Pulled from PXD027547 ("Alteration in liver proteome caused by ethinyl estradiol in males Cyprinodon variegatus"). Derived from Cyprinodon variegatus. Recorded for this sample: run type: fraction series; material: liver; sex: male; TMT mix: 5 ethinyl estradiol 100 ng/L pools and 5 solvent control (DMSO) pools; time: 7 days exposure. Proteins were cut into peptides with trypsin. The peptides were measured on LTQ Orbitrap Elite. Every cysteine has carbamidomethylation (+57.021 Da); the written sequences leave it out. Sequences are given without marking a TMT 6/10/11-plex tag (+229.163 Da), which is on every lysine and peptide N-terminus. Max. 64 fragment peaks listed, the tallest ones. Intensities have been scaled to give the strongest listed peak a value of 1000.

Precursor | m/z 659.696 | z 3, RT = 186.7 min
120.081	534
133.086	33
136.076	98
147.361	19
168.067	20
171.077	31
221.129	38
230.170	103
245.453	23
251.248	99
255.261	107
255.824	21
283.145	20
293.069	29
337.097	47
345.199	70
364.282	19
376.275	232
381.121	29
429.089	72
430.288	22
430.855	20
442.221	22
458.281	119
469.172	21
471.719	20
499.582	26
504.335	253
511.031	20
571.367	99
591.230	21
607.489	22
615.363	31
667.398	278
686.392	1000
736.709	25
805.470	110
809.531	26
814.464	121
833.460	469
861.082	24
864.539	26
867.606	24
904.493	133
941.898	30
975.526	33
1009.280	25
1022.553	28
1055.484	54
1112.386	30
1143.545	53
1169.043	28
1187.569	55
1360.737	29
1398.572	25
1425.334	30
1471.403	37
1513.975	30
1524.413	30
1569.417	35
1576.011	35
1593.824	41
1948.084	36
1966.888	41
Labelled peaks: 376.275: y1 +K, 504.335: y2 +Q, 667.398: y3 +Y, 814.464: y4 +F, 345.199: b1 +D, 458.281: b2 +L, 571.367: b3 +L, 686.392: b4 +D, 833.460: b5 +F, 904.493: b6 +A, 975.526: b7 +A, 430.288: a2, 805.470: a5, 120.081: immonium F, 136.076: immonium Y, 230.170: cleaved tag
Likeliest peptide: DLLDFAASTFYQK
Confidence in the match: 0.99
Modifications: only the fixed ones
Elemental formula: C87[13C]8H143N17[15N]2O26
Calculated monoisotopic mass: 1976.0661 Da
Backbone bonds with an ion: 11 of 12
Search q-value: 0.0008
Observed mass: 1976.066 Da
Order taken from the database: S8-T9